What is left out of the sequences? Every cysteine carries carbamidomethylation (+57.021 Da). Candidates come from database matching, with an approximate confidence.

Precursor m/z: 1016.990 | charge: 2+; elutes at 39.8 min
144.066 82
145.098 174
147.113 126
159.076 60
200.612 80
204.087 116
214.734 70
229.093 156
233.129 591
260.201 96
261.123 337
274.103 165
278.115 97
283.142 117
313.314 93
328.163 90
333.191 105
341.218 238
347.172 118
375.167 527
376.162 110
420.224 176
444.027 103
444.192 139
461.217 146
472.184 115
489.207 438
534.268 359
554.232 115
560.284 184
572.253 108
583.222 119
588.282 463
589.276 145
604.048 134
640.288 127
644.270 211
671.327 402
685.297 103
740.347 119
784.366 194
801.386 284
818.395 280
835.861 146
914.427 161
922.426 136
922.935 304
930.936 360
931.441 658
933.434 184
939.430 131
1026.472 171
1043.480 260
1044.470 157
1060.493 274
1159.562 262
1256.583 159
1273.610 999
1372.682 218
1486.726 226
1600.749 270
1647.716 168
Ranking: {"TAPYNNVNVQNFHNSWK": 0.99}
PTMs: none; Chemical formula: C91H129N27O27; Calculated monoisotopic mass: 2031.9551 Da; Bond coverage: 13 of 16
Assigned peaks:
145.098 → a2+
147.113 → y1+
328.163 → int. NNV
333.191 → y2+
375.167 → int. PYN
420.224 → y3+
489.207 → int. PYNN
534.268 → y4+
588.282 → int. PYNNV
644.270 → b6-NH3+
671.327 → y5+
818.395 → y6+
914.427 → y7-H2O+
922.426 → y15-NH3++
930.936 → y15++
931.441 → y15++ M+1
1043.480 → y8-NH3+
1060.493 → y8+
1159.562 → y9+
1256.583 → y10-NH3+
1273.610 → y10+
1372.682 → y11+
1486.726 → y12+
1600.749 → y13+

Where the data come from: For digestion, trypsin was used. Note that fragmentation was by HCD.